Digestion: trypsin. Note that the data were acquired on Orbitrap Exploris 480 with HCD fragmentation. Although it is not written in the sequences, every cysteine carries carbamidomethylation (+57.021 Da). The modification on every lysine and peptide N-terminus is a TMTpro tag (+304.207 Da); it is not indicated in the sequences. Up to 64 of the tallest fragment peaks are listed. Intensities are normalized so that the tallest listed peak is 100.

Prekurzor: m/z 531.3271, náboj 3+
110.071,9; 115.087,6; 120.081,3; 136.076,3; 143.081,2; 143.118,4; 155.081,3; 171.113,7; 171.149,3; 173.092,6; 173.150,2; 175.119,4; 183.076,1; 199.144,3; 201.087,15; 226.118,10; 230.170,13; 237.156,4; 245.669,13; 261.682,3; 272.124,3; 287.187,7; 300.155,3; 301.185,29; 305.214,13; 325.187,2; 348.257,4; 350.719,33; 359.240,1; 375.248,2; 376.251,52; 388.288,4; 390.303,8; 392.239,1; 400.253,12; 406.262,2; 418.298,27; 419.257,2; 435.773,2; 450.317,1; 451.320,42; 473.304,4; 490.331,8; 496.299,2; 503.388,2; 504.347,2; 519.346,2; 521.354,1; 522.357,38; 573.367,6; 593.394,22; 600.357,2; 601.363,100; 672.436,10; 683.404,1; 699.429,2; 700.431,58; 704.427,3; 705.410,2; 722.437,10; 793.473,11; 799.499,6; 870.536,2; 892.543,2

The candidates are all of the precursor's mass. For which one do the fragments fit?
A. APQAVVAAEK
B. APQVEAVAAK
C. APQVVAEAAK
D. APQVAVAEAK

Chosen: C (APQVVAEAAK). Matched b and y ions stand at 6 for A, 9 for B, 13 for C and 10 for D.

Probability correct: 99%
Fragment annotation: 115.087 = internal AA-CO, 143.081 = internal AA, 143.118 = internal VA-CO, 171.113 = internal VA, 171.149 = internal VV-CO, 173.092 = internal AE-CO, 183.076 = internal AE-H2O, 199.144 = internal VV, 201.087 = internal AE, 226.118 = internal PQ, 261.682 = y2++, 272.124 = internal AEA, 300.155 = internal VAE, 305.214 = cleaved tag, 325.187 = internal PQV, 348.257 = a1, 376.251 = b1, 451.320 = y1, 473.304 = b2, 504.347 = y2-H2O, 522.357 = y2, 573.367 = a3, 593.394 = y3, 600.357 = y9-NH3++, 601.363 = b3, 672.436 = a4, 683.404 = b4-NH3, 700.431 = b4, 704.427 = y4-H2O, 705.410 = y4-NH3, 722.437 = y4, 793.473 = y5, 799.499 = b5, 870.536 = b6, 892.543 = y6